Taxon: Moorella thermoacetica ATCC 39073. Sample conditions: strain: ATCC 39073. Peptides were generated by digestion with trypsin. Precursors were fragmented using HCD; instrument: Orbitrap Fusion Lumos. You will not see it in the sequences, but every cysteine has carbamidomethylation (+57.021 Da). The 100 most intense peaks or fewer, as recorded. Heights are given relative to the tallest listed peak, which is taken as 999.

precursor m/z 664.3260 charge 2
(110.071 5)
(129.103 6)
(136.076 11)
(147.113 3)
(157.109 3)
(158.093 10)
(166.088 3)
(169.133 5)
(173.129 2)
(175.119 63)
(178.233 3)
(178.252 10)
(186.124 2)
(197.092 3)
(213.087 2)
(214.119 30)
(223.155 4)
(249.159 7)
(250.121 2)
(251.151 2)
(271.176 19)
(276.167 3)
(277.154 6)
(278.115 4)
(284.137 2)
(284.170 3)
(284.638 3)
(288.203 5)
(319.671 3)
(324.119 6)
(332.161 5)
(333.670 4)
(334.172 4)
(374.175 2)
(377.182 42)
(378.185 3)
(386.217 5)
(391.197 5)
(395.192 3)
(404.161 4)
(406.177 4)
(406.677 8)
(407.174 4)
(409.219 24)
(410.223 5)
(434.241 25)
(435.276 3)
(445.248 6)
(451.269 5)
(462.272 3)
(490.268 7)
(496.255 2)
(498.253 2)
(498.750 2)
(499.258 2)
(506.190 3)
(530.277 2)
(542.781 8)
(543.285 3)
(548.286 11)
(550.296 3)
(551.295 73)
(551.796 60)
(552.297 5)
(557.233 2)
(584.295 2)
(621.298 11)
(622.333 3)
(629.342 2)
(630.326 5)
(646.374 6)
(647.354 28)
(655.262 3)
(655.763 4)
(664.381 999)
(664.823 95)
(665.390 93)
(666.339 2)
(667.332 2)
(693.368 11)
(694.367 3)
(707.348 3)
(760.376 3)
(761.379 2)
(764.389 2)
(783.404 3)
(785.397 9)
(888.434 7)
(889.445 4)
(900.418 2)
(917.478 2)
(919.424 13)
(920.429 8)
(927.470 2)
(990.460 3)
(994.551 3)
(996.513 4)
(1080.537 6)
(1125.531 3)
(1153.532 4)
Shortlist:
* [-17.0265]-QDPVQRPDAYR, firm, 99%
PTMs: cyclisation to pyroglutamate on the N-terminus
Calculated monoisotopic mass: 1326.6317 Da
Bond coverage: 6 of 10
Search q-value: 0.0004
From protein: S-methyl-5-thioribose kinase (mtnK, A0A1J5JLA0)
Residues: 331-341
Taxon: Neomoorella thermoacetica
Order not shown by the fragments: Q1-D2, V4-R6, P7-D8
Assignments: y9²⁺ = 551.30 | y1 = 175.12 | y9²⁺ isotope = 551.80 | y3 = 409.22 | b8 = 919.42 | y5 = 621.30 | immonium Y = 136.08 | PVQRPD internal = 693.37 | y1-NH3 = 158.09 | b8 isotope = 920.43 | y9-NH3²⁺ = 542.78 | y7-NH3 = 888.43 | b3 = 324.12 | y9²⁺ 2nd isotope = 552.30 | y3 isotope = 410.22 | y7-NH3 isotope = 889.45 | b10 = 1153.53 | b9 = 990.46 | y6-NH3 = 760.38 | PVQRPD internal isotope = 694.37 | y9-NH3²⁺ isotope = 543.29 | y1-H2O = 157.11 | b6 = 707.35 | a10 = 1125.53 | y6-NH3 isotope = 761.38